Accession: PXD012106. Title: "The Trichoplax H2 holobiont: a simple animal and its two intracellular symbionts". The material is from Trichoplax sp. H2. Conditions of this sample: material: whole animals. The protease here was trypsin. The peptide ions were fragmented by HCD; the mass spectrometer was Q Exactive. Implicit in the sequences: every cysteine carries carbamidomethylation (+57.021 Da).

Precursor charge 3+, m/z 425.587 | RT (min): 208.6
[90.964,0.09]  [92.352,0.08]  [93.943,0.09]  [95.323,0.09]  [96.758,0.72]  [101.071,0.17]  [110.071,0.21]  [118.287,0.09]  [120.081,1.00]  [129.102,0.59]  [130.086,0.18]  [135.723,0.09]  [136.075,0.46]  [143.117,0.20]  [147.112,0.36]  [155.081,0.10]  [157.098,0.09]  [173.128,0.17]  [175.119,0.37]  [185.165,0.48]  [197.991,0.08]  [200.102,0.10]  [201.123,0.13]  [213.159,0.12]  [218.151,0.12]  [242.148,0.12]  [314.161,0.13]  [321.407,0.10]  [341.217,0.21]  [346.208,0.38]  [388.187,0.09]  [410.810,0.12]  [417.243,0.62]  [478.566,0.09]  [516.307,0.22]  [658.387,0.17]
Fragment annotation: 147.112 y_1+ +K | 218.151 y_2+ +A | 346.208 y_4+ +GA | 417.243 y_5+ +A | 516.307 y_6+ +V | 658.387 y_8+ +AA | 213.159 b_2+ +VI | 341.217 b_3+ +Q | 129.102 y_1-H2O+ | 130.086 y_1-NH3+ | 201.123 y_2-NH3+ | 185.165 a_2+ | 200.102 int(AGA) | 242.148 int(IQ) | 101.071 immonium Q | 136.075 immonium Y
Best hit: VIQYLAAVAGAAK
Conf.: high, 99%
Other possibilities: n/a
Backbone bonds with an ion: 8 of 12
Measured neutral mass: 1273.739 Da
Order not shown by the fragments: V1-I2, Y4-L5, G10-A11